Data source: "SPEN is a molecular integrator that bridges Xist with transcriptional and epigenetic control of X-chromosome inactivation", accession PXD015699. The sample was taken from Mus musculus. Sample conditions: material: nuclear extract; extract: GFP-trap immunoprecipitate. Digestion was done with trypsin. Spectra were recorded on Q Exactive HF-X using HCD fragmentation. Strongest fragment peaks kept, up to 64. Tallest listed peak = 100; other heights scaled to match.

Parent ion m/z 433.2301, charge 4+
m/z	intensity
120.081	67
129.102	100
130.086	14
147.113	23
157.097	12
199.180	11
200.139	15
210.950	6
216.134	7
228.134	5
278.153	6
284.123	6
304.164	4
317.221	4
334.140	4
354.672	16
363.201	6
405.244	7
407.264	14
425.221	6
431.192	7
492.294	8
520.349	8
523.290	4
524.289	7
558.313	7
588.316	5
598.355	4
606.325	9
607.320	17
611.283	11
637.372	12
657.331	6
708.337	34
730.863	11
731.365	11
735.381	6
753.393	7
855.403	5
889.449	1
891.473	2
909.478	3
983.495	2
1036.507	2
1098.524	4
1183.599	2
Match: IGVFSKDKFPGEFMK
Confidence: 0.99
Modified residues: none
Precursor error: +0.2 ppm
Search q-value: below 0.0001
Identified fragments: 120.081: Imm-F, 129.102: y1-18, 130.086: y1-17, 147.113: y1, 278.153: y2, 284.123: internal PGE, 304.164: internal GVF, 334.140: internal GEF, 354.672: y6(2+), 363.201: internal FSK, 425.221: y3, 431.192: internal FPGE, 611.283: y5, 657.331: y11(2+), 708.337: y6, 730.863: y12(2+), 731.365: y12(2+) M+1, 855.403: y7, 983.495: y8, 1098.524: y9